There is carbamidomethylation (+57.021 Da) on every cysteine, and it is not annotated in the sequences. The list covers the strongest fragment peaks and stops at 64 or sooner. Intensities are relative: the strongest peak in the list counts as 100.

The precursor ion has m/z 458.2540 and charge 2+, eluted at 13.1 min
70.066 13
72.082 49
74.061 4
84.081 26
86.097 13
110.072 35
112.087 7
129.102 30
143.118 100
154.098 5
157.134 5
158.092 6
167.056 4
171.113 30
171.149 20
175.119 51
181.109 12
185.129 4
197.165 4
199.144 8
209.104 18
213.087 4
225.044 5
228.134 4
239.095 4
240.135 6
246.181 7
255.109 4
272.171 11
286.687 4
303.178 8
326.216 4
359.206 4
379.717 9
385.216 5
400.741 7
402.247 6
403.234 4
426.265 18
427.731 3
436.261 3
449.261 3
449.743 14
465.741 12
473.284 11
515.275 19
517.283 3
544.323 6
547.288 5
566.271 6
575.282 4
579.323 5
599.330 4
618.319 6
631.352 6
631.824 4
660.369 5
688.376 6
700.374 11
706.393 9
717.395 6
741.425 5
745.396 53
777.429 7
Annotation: 175.119 (y1); 303.178 (y3); 402.247 (y4); 473.284 (y5); 544.323 (y6); 631.352 (y7); 688.376 (y8); 745.396 (y9); 171.113 (b2); 228.134 (b3); 158.092 (y1-NH3); 385.216 (y4-NH3); 143.118 (a2); 449.743 (parent-NH3(2+)); 72.082 (immonium V); 112.087 (immonium R-NH3)
Call: AVGGSAAVGAR
Confidence in the match: confident
Not ruled out: none found
Modified residues: none
Chemical formula: C37H66N14O13
Calculated monoisotopic mass: 914.4934 Da
Intensity explained: 47%
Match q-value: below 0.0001
Measured neutral mass: 914.493 Da

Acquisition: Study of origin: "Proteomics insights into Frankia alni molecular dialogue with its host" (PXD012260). The biological source of the sample is Frankia alni ACN14a. Recorded for this sample: strain: ACN14a. Proteins were proteolysed with trypsin. The peptides were measured on Q Exactive.